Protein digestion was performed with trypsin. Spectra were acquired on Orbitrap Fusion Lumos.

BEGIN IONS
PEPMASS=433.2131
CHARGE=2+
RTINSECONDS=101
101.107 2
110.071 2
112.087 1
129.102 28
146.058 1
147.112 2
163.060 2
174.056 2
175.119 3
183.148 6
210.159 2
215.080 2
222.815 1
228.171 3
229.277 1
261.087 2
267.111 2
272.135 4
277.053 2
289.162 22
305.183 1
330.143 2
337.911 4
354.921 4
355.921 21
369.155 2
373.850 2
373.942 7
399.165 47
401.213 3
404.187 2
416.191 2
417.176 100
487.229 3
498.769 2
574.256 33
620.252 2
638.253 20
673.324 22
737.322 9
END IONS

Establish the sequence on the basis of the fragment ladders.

A neutral mass of 864.412 Da follows from the precursor at m/z 433.2131 with charge 2+.

y fragments, read from the C-terminus, starting with one water and one proton (19.018):
y1 175.119: +156.101 = R
y2 289.162: +114.043 = N
y3 404.187: +115.025 = D
y5 638.253: +234.066 = perhaps M(+15.99) + S (order unknown)
y6 737.322: +99.069 = V
Remainder from the last y ion to MH+: 128.10 = K

Together the steps give KV[234.066]DNR, with each open stretch written as its mass.

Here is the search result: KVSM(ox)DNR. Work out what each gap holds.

The gap of 234.066 is SM(ox), calculated 234.067.
The peptide's calculated mass is 864.412 Da.

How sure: high, 99%
What each peak is: y1+ 175.119, y2+ 289.162, y3+ 404.187, y5+ 638.253, y6+ 737.322, b2+ 228.171, y2-NH3+ 272.135, y4-H2O++ 267.111, y5-CH4SO+ 574.256, y5-H2O+ 620.252, y6-CH4SO+ 673.324, b2-H2O+ 210.159, a1+ 101.107, p-CH4SO++ 401.213, R-NH3 immonium 112.087